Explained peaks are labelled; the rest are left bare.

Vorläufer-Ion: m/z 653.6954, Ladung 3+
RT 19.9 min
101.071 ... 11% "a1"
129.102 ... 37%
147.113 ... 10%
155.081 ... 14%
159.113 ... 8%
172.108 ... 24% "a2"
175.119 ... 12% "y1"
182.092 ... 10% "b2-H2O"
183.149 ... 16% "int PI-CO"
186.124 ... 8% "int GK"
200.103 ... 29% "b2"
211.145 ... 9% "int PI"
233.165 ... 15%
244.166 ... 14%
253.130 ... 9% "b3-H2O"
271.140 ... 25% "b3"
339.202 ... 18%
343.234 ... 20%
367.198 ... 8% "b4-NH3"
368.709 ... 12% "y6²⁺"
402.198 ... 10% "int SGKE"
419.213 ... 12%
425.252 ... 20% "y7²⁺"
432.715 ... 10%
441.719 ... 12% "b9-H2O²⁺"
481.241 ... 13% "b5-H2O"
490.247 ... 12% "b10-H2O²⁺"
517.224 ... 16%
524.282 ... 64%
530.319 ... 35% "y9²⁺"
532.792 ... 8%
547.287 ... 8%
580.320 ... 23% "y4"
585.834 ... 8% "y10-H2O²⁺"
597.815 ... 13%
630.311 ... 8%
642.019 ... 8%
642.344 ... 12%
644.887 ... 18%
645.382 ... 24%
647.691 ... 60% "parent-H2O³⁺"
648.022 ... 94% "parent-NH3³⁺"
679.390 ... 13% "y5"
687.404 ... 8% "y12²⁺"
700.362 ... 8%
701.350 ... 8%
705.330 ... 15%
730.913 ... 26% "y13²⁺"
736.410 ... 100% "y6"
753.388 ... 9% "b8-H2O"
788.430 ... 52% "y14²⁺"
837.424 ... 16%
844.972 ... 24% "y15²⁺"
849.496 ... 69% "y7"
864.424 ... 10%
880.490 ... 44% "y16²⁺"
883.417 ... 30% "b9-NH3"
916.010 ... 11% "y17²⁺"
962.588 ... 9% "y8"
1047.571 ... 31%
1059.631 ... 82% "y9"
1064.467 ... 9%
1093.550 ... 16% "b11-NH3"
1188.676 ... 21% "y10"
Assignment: QAAIDSGKEPIIGVNKYR (99%)
Monoisotopic mass: 1958.0585 Da | Bond coverage: 14 of 17 | Protein: methylmalonyl-CoA mutase (Amuc_1983, B2UNS8) | Position in protein: 445-462 | Taxon: Akkermansia muciniphila | Precursor neutral mass: 1958.064 Da

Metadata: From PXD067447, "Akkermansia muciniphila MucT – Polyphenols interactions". The sample was obtained from Akkermansia muciniphila ATCC BAA-835. Experimental condition: strain: MucT (ATCC BAA-835); material: cells; medium: basal medium; treatment: vehicle control; time: 12 h. Cleavage enzyme: trypsin. For these measurements the instrument was Orbitrap Exploris 480 and fragmentation was done by HCD.